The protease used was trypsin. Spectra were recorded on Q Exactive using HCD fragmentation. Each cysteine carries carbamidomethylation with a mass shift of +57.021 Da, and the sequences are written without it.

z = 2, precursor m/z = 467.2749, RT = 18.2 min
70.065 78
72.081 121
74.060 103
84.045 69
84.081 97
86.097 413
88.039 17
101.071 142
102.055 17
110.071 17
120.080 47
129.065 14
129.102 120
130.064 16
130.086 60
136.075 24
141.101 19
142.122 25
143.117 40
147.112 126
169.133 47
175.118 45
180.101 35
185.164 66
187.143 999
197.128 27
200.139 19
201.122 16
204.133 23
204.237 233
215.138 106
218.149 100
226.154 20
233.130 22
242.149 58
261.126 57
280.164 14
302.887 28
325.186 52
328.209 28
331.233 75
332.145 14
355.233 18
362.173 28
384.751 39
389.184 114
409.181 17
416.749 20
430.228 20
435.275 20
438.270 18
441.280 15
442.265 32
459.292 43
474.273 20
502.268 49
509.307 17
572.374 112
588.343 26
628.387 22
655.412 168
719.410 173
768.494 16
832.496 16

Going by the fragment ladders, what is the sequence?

The precursor's neutral mass is 932.535 Da, given m/z 467.2749 and charge 2+.

Starting from water plus a proton (19.018), the y series reads from the C-terminus:
y1 147.112: +128.094 = K
y2 218.149: +71.037 = A
y3 331.233: +113.084 = L/I
y4 459.292: +128.059 = Q
y5 572.374: +113.082 = L/I
y6 719.410: +147.036 = M(+15.99)
y7 832.496: +113.086 = L/I
How far from the last y ion to MH+? 101.05 = T

b series (read from the N-terminus; start 1.007, a proton):
b2 215.138: +214.131 = a gap consistent with L/I + T
b3 362.173: +147.035 = M(+15.99)

It matches TLM[Oxidation]LQIAK, which is 932.536 Da by calculation. Telling L from I takes more than these masses.

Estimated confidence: very strong, 99%
Ions assigned:
y1 147.112
y2 218.149
y3 331.233
y4 459.292
y5 572.374
y6 719.410
y7 832.496
y7^2 416.749
b2 215.138
b3 362.173
y1-H2O 129.102
y1-NH3 130.086
y2-H2O 200.139
y2-NH3 201.122
y4-H2O 441.280
y4-NH3 442.265
y6-CH4SO 655.412
y7-CH4SO 768.494
y7-CH4SO^2 384.751
b2-H2O 197.128
a1 74.060
a2 187.143
parent-CH4SO^2 435.275
internal LM[Oxidation]-CO 233.130
internal LQ 242.149
internal LM[Oxidation] 261.126
internal LQI 355.233
internal M[Oxidation]LQ 389.184
internal LM[Oxidation]LQ 502.268
Imm-Q-NH3 84.045
Imm-K-NH3 84.081
Imm-L/I 86.097
Imm-Q 101.071